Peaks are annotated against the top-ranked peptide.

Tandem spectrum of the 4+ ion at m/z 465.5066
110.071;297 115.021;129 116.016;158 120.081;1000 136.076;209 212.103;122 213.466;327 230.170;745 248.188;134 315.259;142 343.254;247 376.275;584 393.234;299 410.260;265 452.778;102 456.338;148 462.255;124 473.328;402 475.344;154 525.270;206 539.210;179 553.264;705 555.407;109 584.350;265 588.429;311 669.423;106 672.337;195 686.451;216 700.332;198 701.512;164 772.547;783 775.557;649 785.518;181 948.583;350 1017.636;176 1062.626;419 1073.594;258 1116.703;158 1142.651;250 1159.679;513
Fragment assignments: {"y1": 376.275, "y2": 473.328, "y4": 686.451, "y5": 785.518, "y6": 948.583, "y7": 1062.626, "y8": 1159.679, "b1": 393.234, "b2": 553.264, "b3": 700.332, "y4-NH3": 669.423, "y8-NH3": 1142.651, "a2": 525.270, "a3": 672.337, "internal PN": 212.103, "F immonium": 120.081, "Y immonium": 136.076, "cleaved tag": 230.170}
ID: [TMT6plex]-YC[Carbamidomethyl]FPNYVGRPK[TMT6plex], 0.99
Modified residues: a TMT 6/10/11-plex tag on the N-terminus, carbamidomethylation on C2 and a TMT 6/10/11-plex tag on K11
Chemical formula: C81[13C]8H133N19[15N]2O20S
Calculated mass: 1857.9966 Da
Error: +0.4 ppm
Share of listed intensity explained: 56%
Cleavages seen: 9 of 10
Order not shown by the fragments: G8-R9

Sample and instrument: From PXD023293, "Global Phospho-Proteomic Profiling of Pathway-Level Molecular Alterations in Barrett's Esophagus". The sample was obtained from Homo sapiens. Sample details: material: esophageal biopsy; multiplexed: Barrett's esophagus, paired adjacent normal and non-Barrett's control biopsies. Digestion: trypsin. Acquisition was done on Q Exactive HF-X. Fragment m/z values are singly charged equivalents where a charge could be assigned, and as recorded otherwise.